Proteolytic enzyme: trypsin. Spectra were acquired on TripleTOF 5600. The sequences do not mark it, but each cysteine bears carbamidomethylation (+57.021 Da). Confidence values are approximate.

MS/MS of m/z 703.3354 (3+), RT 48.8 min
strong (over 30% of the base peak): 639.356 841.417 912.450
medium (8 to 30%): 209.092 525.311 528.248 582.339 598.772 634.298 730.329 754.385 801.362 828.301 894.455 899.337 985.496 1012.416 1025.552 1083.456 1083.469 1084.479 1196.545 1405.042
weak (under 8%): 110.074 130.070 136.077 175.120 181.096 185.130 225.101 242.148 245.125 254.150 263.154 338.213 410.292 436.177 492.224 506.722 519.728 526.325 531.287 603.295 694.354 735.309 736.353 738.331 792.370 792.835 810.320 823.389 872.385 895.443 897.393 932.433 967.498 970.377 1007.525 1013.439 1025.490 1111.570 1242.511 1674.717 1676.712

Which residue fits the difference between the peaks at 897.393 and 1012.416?
Measured gap 115.023 versus residue mass 115.027: a match to aspartate (D).

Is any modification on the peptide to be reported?
Yes, namely phosphorylation on S7.

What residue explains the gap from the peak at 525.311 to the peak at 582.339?
Difference 57.028, in line with glycine (G) (residue mass 57.021).

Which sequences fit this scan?
LAGAGRS(ph)GFDALASDGGPGPVR - secure

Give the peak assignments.
y10 at 912.450; y9 at 841.417; y7 at 639.356; b11 at 1083.456; y8 at 754.385; y5 at 525.311; y6 at 582.339; y10-H2O at 894.455; b12 at 1196.545; b12^2 at 598.772; b13^2 at 634.298; y11 at 1025.552; b10 at 1012.416; b11-H3PO4 at 985.496; y1 at 175.120; b9 at 897.393; b2 at 185.130; y10-NH3 at 895.443; internal-GPV at 254.150; y11-H2O at 1007.525; b10^2 at 506.722; b3 at 242.148

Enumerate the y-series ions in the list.
y1, y5, y6, y7, y8, y9, y10 and y11.

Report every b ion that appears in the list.
b2, b3, b9, b10, b11, b12 and b13.

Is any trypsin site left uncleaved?
1 (after R6).

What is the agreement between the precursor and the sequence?
We calculate m/z 703.3355, so the error is -0.2 ppm.